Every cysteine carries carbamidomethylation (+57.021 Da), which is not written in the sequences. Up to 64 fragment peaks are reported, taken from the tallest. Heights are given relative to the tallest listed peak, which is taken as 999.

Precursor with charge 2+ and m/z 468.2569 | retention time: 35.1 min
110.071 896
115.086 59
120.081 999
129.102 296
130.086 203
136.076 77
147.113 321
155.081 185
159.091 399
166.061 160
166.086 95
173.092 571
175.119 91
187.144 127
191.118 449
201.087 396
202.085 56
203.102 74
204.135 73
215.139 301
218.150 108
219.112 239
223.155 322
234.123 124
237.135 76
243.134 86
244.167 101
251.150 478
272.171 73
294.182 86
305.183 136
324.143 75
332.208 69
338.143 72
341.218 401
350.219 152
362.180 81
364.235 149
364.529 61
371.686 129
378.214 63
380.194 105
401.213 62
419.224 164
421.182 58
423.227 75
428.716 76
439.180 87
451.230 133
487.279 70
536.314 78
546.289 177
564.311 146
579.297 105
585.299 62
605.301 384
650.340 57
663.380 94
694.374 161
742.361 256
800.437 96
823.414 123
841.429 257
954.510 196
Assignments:
y1 +K	147.113
y2 +G	204.135
y5 +MML	579.297
y1-18	129.102
y1-17	130.086
a2	115.086
Candidate peptides: {"AATLMMLGK": "85%", "ATALMMLGK": "5%"}
Mods: none | Elemental formula: C40H74N10O11S2 | Explained intensity: 9% | Protein: DnaJ homolog subfamily C member 7 (DNAJC7, F1N7H0) | Organism: Bos taurus | Measured neutral mass: 934.499 Da

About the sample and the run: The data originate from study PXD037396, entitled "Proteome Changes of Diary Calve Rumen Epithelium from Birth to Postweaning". The material is from Bos taurus. The sample: strain: Holstein; material: rumen epithelium. Cleaved with trypsin. Instrument: Q Exactive HF, HCD.